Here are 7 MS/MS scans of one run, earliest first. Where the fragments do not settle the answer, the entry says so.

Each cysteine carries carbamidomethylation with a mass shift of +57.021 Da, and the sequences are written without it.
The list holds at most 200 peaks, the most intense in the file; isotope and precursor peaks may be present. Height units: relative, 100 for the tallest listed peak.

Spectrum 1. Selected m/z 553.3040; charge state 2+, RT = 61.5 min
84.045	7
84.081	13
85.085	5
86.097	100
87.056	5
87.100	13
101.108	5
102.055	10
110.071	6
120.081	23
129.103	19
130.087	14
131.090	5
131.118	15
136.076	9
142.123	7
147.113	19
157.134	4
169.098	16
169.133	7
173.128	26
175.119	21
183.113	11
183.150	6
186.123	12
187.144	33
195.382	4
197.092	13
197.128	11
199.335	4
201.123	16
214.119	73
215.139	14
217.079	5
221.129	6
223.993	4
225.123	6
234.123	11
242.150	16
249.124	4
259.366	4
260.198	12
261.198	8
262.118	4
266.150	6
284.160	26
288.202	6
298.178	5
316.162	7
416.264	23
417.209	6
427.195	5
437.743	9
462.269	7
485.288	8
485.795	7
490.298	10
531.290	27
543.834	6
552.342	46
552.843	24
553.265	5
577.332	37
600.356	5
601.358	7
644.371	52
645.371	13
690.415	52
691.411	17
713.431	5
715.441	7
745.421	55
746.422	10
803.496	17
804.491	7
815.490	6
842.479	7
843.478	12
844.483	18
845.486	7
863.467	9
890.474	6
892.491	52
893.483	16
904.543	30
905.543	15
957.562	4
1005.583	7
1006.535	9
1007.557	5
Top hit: no reliable match

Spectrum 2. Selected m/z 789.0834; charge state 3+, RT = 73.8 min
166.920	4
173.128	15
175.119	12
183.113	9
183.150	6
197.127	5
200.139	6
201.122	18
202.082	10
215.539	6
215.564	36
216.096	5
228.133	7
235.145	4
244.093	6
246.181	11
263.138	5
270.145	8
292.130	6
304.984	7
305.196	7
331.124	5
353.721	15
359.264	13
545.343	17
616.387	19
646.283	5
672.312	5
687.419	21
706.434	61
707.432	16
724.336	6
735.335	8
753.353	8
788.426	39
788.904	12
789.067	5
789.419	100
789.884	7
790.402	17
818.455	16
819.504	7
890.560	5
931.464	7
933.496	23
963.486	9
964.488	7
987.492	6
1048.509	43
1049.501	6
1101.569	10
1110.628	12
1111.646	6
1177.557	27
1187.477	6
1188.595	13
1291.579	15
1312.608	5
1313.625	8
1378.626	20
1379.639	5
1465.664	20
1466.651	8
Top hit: GDGVSHTVPIYEGYALPHAILR
Reliability: 90%
Alternative assignments: none found
Elemental formula: C108H165N29O31 | Bonds covered: 9 of 21 | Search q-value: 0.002
Identified fragments: 175.119 (y1) | 305.196 (y5^2+) | 706.434 (y6) | 353.721 (y6^2+) | 819.504 (y7) | 890.560 (y8) | 1110.628 (y10) | 753.353 (b8) | 963.486 (b10) | 1312.608 (b13) | 735.335 (b8-18) | 202.082 (a3) | 292.130 (internal-GYA) | 707.432 (y6 isotope) | 964.488 (b10 isotope)

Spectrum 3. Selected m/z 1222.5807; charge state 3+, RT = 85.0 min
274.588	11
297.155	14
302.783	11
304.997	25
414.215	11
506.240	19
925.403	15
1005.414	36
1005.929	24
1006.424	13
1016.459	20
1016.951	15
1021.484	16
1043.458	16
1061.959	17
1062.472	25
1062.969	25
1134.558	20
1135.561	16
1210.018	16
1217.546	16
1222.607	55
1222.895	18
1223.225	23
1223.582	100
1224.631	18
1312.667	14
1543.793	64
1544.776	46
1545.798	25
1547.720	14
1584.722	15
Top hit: none found

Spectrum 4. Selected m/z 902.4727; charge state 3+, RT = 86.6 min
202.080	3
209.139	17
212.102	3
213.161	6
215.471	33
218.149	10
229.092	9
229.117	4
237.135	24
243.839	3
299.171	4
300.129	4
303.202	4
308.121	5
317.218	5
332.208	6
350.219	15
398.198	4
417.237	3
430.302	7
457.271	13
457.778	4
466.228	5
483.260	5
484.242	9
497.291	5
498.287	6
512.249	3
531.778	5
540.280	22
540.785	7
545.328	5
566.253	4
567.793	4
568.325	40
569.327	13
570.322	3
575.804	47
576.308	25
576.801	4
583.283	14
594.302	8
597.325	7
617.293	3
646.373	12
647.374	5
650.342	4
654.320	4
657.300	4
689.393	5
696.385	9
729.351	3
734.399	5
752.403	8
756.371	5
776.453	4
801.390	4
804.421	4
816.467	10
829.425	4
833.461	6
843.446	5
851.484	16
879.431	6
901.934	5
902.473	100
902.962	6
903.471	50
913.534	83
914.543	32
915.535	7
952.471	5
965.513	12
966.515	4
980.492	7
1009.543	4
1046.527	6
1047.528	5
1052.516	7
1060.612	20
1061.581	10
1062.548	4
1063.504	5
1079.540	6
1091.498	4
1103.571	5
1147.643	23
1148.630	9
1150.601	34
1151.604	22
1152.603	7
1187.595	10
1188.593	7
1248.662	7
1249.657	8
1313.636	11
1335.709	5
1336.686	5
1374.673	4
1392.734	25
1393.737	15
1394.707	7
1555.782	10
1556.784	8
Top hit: no reliable match

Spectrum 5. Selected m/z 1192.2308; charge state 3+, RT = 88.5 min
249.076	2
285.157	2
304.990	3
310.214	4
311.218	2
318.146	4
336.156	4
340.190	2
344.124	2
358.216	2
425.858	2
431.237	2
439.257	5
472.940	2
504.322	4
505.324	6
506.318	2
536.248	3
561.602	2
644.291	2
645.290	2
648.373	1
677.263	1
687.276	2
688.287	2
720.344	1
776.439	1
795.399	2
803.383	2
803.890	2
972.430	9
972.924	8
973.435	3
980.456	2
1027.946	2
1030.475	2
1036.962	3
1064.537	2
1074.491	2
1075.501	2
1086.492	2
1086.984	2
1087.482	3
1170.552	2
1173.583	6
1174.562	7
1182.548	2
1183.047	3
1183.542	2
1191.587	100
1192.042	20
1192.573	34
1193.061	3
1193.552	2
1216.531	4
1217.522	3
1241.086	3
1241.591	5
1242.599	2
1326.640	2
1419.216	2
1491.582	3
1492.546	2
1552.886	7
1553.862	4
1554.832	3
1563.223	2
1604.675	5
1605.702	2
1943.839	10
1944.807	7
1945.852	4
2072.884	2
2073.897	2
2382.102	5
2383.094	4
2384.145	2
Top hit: YATICQANGLVPIVEPEILCDGEHDLETCQK via the M+2 peak
Reliability: 45%
Alternative assignments: YATICQAN[Deamidated]GLVPIVEPEILCDGEHDLETCQK via the M+1 peak (prob. 40%)
Identified fragments, taking the likeliest candidate: 536.248 (y4) | 1030.475 (y8) | 1216.531 (y10) | 1491.582 (y12) | 1604.675 (y13) | 1943.839 (y16) | 972.430 (y16^2+) | 2072.884 (y17) | 1036.962 (y17^2+) | 1086.492 (y18^2+) | 2382.102 (y20) | 1241.086 (y21^2+) | 336.156 (b3) | 1027.946 (y17-18^2+) | 1182.548 (y20-18^2+) | 318.146 (b3-18) | 431.237 (b4-18) | 1074.491 (b10-18) | 1173.583 (b11-18) | 1174.562 (b11-17) | 285.157 (internal-NGL) | 310.214 (internal-LVP) | 340.190 (internal-PEI) | 439.257 (internal-PIVE) | 311.218 (internal-LVP isotope) | 972.924 (y16^2+ isotope) | 973.435 (y16^2+ 2nd isotope) | 1075.501 (b10-18 isotope) | 1183.047 (y20-18^2+ isotope) | 1183.542 (y20-18^2+ 2nd isotope) | 1241.591 (y21^2+ isotope) | 2073.897 (y17 isotope) | 2383.094 (y20 isotope)

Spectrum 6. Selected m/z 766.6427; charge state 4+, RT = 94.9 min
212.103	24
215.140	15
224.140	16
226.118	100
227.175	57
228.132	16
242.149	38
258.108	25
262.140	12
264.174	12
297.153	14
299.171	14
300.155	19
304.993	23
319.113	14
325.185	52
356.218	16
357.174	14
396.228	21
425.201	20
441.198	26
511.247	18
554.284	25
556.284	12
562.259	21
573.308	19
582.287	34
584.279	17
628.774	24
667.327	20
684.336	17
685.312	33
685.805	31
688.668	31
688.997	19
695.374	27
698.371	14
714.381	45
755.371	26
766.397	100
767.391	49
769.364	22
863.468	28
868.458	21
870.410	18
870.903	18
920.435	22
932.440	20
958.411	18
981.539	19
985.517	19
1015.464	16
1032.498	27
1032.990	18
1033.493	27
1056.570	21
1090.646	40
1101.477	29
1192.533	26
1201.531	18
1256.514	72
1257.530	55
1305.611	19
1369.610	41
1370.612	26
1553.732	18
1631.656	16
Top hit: LLEMNLLTAPQVADAILGNQM[Oxidation]FTHYDK via the M+1 peak
Reliability: 90%
Alternative assignments: none found
Elemental formula: C136H216N34O42S2 | Bonds covered: 11 of 26
Identified fragments: 262.140 (y2) | 425.201 (y3) | 562.259 (y4) | 1256.514 (y10) | 628.774 (y10^2+) | 1369.610 (y11) | 685.312 (y11^2+) | 1553.732 (y13) | 870.410 (y15^2+) | 1032.498 (y18^2+) | 688.668 (y18^3+) | 227.175 (b2) | 356.218 (b3) | 714.381 (b6) | 1192.533 (y10-64) | 1305.611 (y11-64) | 584.279 (b5-17) | 981.539 (b9-18) | 258.108 (internal-ADA) | 297.153 (internal-APQ) | 299.171 (internal-QVA) | 300.155 (internal-DAI) | 325.185 (internal-PQV) | 357.174 (internal-VADA) | 511.247 (internal-PQVAD) | 582.287 (internal-PQVADA) | 688.997 (y18^3+ isotope) | 1370.612 (y11 isotope)

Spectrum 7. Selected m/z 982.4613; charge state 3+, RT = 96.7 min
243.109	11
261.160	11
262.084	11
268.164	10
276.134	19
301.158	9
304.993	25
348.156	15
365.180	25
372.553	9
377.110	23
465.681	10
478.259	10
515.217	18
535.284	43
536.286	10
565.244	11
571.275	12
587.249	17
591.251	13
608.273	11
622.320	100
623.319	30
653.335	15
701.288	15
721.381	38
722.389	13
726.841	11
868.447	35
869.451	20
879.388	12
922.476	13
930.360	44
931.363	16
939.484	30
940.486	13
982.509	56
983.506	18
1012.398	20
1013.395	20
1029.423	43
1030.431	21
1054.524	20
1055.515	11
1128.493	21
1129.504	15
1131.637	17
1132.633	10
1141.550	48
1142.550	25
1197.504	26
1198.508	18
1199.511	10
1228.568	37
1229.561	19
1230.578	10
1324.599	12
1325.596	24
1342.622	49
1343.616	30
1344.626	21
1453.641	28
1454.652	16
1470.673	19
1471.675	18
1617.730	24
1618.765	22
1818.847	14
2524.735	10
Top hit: NM[Oxidation]DPLNDNVVSLFQN[Deamidated]SSDTFVSGLWK via the M+1 peak
Reliability: 70%
Alternative assignments: NM[Oxidation]DPLNDNVVSLFQ[Deamidated]NSSDTFVSGLWK via the M+1 peak (prob. 10%)
Identified fragments, taking the likeliest candidate: 262.084 (b2) | 377.110 (b3) | 587.249 (b5) | 701.288 (b6) | 930.360 (b8) | 1029.423 (b9) | 1128.493 (b10) | 1324.599 (y12-17) | 1012.398 (b9-17) | 1197.504 (b11-18) | 931.363 (b8 isotope) | 1013.395 (b9-17 isotope) | 1030.431 (b9 isotope) | 1129.504 (b10 isotope) | 1198.508 (b11-18 isotope) | 1199.511 (b11-18 2nd isotope) | 1325.596 (y12-17 isotope)

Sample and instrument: Enzyme: trypsin. Which instrument and fragmentation? Q Exactive HF-X and HCD.